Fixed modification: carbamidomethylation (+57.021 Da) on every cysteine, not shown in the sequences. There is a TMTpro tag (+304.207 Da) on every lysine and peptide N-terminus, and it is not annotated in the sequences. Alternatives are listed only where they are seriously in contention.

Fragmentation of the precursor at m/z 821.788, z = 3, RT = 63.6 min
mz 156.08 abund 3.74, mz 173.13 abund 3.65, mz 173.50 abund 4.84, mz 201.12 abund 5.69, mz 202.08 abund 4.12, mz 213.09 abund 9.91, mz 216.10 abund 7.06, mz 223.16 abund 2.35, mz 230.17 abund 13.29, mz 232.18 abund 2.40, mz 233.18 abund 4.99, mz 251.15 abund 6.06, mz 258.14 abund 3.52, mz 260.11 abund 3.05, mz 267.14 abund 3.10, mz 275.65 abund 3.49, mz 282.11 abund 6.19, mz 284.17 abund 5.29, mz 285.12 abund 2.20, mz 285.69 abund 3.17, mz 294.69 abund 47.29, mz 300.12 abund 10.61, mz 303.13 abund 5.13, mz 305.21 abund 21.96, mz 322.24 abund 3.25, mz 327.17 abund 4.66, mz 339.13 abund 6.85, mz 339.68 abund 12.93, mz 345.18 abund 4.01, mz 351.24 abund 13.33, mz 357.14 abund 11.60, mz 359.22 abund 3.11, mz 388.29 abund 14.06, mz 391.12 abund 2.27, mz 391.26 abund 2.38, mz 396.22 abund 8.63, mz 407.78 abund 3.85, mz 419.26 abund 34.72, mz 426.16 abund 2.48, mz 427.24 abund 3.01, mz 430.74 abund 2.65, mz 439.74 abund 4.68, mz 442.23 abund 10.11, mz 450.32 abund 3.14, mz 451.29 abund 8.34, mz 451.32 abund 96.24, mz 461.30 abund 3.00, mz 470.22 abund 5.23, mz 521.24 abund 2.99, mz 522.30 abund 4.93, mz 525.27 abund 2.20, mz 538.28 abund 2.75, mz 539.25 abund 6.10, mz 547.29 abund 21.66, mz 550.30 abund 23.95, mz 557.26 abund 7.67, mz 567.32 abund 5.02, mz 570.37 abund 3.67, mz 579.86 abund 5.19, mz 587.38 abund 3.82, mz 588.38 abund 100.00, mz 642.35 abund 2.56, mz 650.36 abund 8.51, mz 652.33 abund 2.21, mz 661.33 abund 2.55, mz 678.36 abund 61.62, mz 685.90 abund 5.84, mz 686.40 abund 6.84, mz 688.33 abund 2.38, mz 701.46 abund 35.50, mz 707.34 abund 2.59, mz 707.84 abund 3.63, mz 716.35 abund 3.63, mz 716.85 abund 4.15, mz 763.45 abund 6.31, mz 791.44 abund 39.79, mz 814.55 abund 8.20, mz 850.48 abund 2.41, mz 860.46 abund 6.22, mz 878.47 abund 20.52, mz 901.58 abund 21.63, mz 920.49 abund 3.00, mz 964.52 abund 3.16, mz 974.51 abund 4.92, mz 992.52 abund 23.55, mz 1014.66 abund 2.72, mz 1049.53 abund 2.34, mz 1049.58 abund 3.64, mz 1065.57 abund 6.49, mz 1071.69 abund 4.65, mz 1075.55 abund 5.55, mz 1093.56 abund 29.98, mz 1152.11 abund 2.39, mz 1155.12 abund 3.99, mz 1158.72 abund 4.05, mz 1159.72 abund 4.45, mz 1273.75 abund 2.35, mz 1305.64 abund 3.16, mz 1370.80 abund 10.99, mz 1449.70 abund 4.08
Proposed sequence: NMQLSNTPDSGISLLHK
Conf.: 99%
Other contenders: none in contention
PTMs: only the fixed ones
Elemental formula: C94[13C]14H181N25[15N]4O33S
Theoretical neutral mass: 2462.3448 Da
Explained intensity: 79%
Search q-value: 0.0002
Matched peaks:
* 173.13 = int LS-28
* 201.12 = int LS
* 202.08 = int SN
* 213.09 = int PD
* 216.10 = int NT
* 223.16 = int LH-28
* 251.15 = int LH
* 258.14 = int SGI
* 260.11 = int MQ
* 282.11 = int PDS-18
* 285.12 = int SNT-18
* 294.69 = y2^2
* 300.12 = int PDS
* 303.13 = int SNT
* 305.21 = tag ion
* 345.18 = int SGIS
* 351.24 = y3^2
* 357.14 = int PDSG
* 391.26 = a1
* 407.78 = y4^2
* 419.26 = b1
* 451.29 = y5^2
* 451.32 = y1
* 470.22 = int PDSGI
* 522.30 = a2
* 550.30 = b2
* 557.26 = int PDSGIS
* 570.37 = y2-18
* 579.86 = y8^2
* 588.38 = y2
* 650.36 = a3
* 661.33 = b3-17
* 678.36 = b3
* 685.90 = y10^2
* 686.40 = y10^2+i
* 701.46 = y3
* 763.45 = a4
* 791.44 = b4
* 814.55 = y4
* 850.48 = a5
* 860.46 = b5-18
* 878.47 = b5
* 901.58 = y5
* 964.52 = a6
* 974.51 = b6-18
* 992.52 = b6
* 1014.66 = y6
* 1065.57 = a7
* 1071.69 = y7
* 1075.55 = b7-18
* 1093.56 = b7
* 1158.72 = y8
* 1159.72 = y8+i
* 1273.75 = y9
* 1305.64 = b9
* 1370.80 = y10
* 1449.70 = b11

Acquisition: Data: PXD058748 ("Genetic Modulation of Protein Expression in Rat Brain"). Biological source: Rattus norvegicus. Sample conditions: material: whole brain. Protease: trypsin. Setup: Orbitrap Fusion, HCD.